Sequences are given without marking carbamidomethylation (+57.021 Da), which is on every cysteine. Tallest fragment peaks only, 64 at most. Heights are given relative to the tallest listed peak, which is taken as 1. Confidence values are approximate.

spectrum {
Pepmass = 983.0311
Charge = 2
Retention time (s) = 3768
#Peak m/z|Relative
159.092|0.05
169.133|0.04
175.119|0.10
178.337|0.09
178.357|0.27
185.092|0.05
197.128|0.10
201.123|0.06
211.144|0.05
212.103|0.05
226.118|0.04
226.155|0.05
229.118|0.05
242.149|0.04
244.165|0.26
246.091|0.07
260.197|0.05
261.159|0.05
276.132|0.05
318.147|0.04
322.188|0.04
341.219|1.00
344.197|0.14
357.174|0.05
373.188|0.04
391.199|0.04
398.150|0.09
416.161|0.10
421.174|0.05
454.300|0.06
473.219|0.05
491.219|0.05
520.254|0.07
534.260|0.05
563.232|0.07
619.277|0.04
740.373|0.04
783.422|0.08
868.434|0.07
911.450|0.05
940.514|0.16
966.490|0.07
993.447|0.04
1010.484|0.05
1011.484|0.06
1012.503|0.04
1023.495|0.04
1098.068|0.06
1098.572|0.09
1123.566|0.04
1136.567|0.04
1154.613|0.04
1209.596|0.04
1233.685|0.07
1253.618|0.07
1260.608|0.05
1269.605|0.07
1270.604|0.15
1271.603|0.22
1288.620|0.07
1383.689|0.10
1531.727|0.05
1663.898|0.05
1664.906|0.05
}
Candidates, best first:
1) (+43.01)-GFKDQIYDIFQLLPPK, probability 35%
Measured neutral mass: 1964.048 Da
What each peak is:
226.155 y2-18
244.165 y2
341.219 y3
357.174 int DQI
454.300 y4
473.219 b4-18
491.219 b4
619.277 b5
993.447 b8-17
1233.685 y10
1270.604 b10
1271.603 b10 isotope

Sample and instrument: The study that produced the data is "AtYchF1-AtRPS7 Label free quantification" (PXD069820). The sample under study is from Arabidopsis thaliana. Sample details: material: whole seedlings; time: 11 days old. Enzyme used for proteolysis: trypsin. Data were collected with HCD fragmentation on Orbitrap Fusion Lumos.